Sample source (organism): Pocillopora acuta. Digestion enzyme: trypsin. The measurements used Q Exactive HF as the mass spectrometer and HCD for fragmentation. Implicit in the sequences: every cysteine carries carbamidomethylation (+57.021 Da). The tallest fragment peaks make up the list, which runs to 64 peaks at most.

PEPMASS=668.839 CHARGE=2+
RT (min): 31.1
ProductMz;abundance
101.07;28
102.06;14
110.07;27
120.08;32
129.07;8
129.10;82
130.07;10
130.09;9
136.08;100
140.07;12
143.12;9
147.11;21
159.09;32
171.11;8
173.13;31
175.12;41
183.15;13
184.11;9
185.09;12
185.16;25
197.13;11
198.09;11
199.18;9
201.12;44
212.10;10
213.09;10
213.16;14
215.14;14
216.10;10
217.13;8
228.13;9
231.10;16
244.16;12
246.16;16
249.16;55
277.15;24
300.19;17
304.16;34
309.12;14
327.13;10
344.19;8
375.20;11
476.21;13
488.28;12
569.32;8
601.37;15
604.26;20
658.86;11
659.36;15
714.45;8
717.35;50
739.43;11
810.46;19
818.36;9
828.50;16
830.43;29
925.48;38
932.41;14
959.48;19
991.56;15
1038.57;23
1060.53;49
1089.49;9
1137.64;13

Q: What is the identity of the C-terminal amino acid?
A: That is arginine (R).

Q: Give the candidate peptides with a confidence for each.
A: YLTEILQGDER (99%)

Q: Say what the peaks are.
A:
- y1 +R, 175.12
- y2 +E, 304.16
- y4 +GD, 476.21
- y5 +Q, 604.26
- y6 +L, 717.35
- y7 +I, 830.43
- y8 +E, 959.48
- y9 +T, 1060.53
- b2 +YL, 277.15
- a2, 249.16
- Q immonium, 101.07
- E immonium, 102.06
- Y immonium, 136.08
Likely also present: SIVIDASGHLLGR (2+), giving b2 201.12, b3 300.19, y8 810.46, y9 925.48, y10 1038.57, y11 1137.64